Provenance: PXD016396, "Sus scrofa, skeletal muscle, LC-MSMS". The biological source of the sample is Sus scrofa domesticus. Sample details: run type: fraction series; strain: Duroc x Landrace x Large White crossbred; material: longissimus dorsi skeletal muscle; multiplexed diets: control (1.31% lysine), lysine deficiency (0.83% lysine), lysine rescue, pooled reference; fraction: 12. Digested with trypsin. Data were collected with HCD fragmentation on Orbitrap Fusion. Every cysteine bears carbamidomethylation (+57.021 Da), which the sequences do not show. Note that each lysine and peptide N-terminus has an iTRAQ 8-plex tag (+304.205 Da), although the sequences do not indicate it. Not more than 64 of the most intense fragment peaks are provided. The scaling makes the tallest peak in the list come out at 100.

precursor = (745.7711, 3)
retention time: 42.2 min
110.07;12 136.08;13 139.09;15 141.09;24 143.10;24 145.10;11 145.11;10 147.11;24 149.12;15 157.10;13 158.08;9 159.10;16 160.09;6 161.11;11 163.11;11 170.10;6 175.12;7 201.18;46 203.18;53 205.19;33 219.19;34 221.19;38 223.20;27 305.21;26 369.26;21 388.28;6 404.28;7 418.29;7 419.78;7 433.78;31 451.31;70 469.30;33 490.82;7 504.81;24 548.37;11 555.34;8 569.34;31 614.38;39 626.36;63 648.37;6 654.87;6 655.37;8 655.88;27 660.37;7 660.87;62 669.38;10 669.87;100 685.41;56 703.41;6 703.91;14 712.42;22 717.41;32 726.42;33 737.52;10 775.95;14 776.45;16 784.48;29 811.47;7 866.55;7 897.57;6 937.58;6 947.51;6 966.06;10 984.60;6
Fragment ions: b7^2 (669.87) | y1 (451.31) | b6^2 (626.36) | b7-H2O^2 (660.87) | y3 (685.41) | y2 (614.38) | b3^2 (469.30) | b8^2 (726.42) | b8-H2O^2 (717.41) | b5^2 (569.34) | b2^2 (433.78) | y4 (784.48) | b4^2 (504.81) | b1^2 (369.26) | b9^2+i (776.45) | b9^2 (775.95) | imm(Y) (136.08) | b1 (737.52) | b2 (866.55) | b10^2 (811.47) | y5 (897.57) | y6 (984.60) | b3 (937.58)
Possible identities: {"KEAAENSLVAYK": "near certain"}
Modified residues: only the fixed ones
Precursor mass error: -5.5 ppm
Backbone bonds with an ion: 11 of 11
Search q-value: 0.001
Order taken from the database: none